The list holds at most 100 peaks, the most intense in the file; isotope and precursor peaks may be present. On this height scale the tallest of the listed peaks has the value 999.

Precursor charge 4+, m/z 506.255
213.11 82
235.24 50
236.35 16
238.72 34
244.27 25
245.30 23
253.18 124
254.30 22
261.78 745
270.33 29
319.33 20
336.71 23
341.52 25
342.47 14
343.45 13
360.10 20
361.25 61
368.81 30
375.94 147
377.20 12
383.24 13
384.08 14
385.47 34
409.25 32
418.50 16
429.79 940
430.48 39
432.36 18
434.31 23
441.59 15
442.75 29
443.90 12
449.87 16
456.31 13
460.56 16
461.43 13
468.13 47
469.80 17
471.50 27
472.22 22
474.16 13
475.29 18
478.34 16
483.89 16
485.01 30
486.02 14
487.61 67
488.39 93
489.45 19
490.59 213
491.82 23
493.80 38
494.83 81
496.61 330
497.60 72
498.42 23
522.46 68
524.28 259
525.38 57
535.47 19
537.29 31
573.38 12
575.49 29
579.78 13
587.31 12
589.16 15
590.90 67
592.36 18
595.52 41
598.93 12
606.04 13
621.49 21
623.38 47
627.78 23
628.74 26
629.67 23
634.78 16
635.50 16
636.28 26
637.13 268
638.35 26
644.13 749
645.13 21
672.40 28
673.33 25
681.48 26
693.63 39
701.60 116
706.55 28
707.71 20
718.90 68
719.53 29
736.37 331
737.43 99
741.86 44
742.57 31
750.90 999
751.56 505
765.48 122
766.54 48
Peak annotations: 253.18 -> y2, 261.78 -> y4^2, 361.25 -> b3, 375.94 -> y6^2, 409.25 -> y3, 429.79 -> y11^3, 524.28 -> b4, 525.38 -> b4+i, 637.13 -> b11^2, 644.13 -> y11^2, 701.60 -> y12^2, 736.37 -> b6, 737.43 -> b6+i, 750.90 -> b13^2
Top hit: RGM[+15.9949]YPDPARPDIDLRPH, 0.99
Formula: C87H136N28O26S
Calculated monoisotopic mass: 2020.9901 Da
Explained intensity: 58%
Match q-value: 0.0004
Order not fixed by the main ion series: R1-M3, P7-D11, I12-D13, P16-H17

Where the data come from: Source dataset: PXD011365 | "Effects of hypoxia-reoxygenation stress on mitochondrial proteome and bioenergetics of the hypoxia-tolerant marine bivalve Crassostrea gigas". Species sampled: Magallana gigas. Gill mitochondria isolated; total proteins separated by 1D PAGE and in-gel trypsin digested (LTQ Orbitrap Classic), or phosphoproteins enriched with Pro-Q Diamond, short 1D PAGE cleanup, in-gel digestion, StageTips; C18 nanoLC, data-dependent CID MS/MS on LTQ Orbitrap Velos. Conditions of this sample: material: gill mitochondria. Proteolytic enzyme: trypsin. Fragmentation was done with CID. Low-resolution MS/MS; allow 0.5 m/z on fragment masses.